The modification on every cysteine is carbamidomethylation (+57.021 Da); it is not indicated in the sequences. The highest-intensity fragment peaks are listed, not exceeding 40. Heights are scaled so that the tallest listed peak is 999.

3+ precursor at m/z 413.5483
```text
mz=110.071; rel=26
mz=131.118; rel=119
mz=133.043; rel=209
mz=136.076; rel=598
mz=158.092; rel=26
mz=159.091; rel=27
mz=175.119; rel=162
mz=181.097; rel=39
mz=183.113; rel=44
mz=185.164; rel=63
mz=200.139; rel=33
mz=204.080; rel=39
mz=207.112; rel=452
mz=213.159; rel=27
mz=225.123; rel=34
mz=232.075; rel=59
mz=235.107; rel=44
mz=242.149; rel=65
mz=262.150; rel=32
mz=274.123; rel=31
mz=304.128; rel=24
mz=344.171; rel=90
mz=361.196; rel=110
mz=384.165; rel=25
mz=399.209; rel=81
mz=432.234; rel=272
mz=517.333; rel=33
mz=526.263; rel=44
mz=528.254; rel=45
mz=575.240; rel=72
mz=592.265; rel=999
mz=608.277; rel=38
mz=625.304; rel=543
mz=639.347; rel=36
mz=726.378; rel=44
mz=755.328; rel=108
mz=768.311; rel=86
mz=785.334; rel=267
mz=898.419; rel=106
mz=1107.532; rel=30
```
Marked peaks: 175.119 = y1 +R | 262.150 = y2 +S | 399.209 = y3 +H | 528.254 = y4 +E | 625.304 = y5 +P | 785.334 = y6 +C | 898.419 = y7 +L | 242.149 = b2 +LQ | 158.092 = y1-NH3 | 608.277 = y5-NH3 | 768.311 = y6-NH3 | 384.165 = y6-H2O^2 | 1107.532 = y9-H2O | 225.123 = b2-NH3 | 110.071 = immonium H | 133.043 = immonium C(cam)
Candidates: {"LQVLCPEHSR": "99%"}
Elemental formula: C52H87N17O16S | Intensity explained: 34% | Cleavages seen: 8 of 9 | Measured neutral mass: 1237.623 Da | Order not shown by the fragments: L1-Q2

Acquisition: Enzyme: trypsin. Acquisition instrument: Orbitrap Fusion Lumos.